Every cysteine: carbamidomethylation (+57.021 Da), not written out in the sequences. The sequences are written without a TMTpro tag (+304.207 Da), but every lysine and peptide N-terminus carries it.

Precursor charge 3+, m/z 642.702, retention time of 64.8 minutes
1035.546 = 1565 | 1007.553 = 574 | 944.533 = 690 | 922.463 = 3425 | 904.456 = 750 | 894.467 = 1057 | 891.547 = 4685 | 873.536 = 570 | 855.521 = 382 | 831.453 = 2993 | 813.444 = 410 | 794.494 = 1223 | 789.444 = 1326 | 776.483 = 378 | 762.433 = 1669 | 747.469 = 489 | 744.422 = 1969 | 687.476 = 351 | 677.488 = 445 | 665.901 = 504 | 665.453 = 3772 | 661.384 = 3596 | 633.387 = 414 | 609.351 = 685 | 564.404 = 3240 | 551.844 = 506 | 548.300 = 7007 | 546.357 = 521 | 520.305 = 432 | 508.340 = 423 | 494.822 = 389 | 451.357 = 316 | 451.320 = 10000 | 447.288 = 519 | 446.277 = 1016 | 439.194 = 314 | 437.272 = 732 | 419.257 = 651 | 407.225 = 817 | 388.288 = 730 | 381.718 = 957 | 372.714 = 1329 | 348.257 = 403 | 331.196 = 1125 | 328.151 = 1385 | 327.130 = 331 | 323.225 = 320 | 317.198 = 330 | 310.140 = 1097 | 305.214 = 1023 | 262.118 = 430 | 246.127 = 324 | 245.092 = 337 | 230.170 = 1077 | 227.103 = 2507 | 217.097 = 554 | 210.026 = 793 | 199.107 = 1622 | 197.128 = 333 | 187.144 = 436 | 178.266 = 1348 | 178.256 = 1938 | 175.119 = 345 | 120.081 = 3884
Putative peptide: NEITCLPETIK
Estimated probability: 99%
Other contenders: none
Mods: only the fixed ones | Chemical formula: C72[13C]14H146N16[15N]4O26S | Monoisotopic mass: 1925.0789 Da | Backbone bonds with an ion: 10 of 10 | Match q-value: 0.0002 | From protein: Leucine-rich repeat-containing protein 39 (Lrrc39, Q8BGI7) | Residues: 232-242
Peak identities: int(PE-CO) (199.107) | int(PE) (227.103) | intact tag (305.214) | int(PET-H2O) (310.140) | int(PET) (328.151) | b1 (419.257) | y5-H2O++ (437.272) | y5++ (446.277) | y1 (451.320) | a2 (520.305) | b2 (548.300) | y2 (564.404) | a3 (633.387) | b3 (661.384) | y3 (665.453) | b4-H2O (744.422) | b4 (762.433) | y4-H2O (776.483) | y4 (794.494) | y5-H2O (873.536) | y5 (891.547) | a5 (894.467) | b5-H2O (904.456) | b5 (922.463) | a6 (1007.553) | b6 (1035.546)

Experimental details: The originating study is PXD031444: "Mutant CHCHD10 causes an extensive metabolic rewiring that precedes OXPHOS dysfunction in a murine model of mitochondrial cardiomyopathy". Taxon: Mus musculus. Recorded for this sample: material: heart. The digest was prepared with trypsin. The spectra come from Orbitrap Fusion Lumos, and fragmentation was by HCD.